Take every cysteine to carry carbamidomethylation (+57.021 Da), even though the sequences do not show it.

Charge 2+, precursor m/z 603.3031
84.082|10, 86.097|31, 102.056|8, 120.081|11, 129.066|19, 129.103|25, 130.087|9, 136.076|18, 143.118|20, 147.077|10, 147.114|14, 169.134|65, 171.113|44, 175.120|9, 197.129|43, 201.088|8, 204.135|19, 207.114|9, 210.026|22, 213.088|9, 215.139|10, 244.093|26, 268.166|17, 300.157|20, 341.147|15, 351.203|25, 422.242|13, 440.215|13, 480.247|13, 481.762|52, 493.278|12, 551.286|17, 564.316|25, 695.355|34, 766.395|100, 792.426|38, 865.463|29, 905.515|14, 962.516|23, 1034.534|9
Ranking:
1) AGDPVAMAAAFGK: 99%
Formula: C53H84N14O16S
Theoretical neutral mass: 1204.5910 Da
Precursor error: +0.5 ppm
Explained intensity: 67%
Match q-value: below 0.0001
Observed mass: 1204.592 Da
Annotation: 766.395 -> y(8) | 169.134 -> internal-PV-CO | 481.762 -> y(10)++ | 197.129 -> internal-PV | 695.355 -> y(7) | 865.463 -> y(9) | 244.093 -> b(3) | 129.103 -> y(1)-H2O | 351.203 -> y(3) | 564.316 -> y(6) | 962.516 -> y(10) | 204.135 -> y(2) | 129.066 -> b(2) | 268.166 -> internal-PVA | 341.147 -> b(4) | 147.114 -> y(1) | 440.215 -> b(5) | 422.242 -> y(4) | 493.278 -> y(5) | 120.081 -> imm. F | 84.082 -> imm. K-NH3 | 130.087 -> y(1)-NH3 | 213.088 -> internal-DP
Further peaks fit a co-eluting peptide: VAELGAIAGFEK, 2+, precursor 602.83. Ions: 171.113 -> b(2) | 300.157 -> b(3) | 480.247 -> y(4) | 551.286 -> y(5) | 792.426 -> y(8) | 905.515 -> y(9)

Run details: Digestion: trypsin. Spectra were acquired on Q Exactive.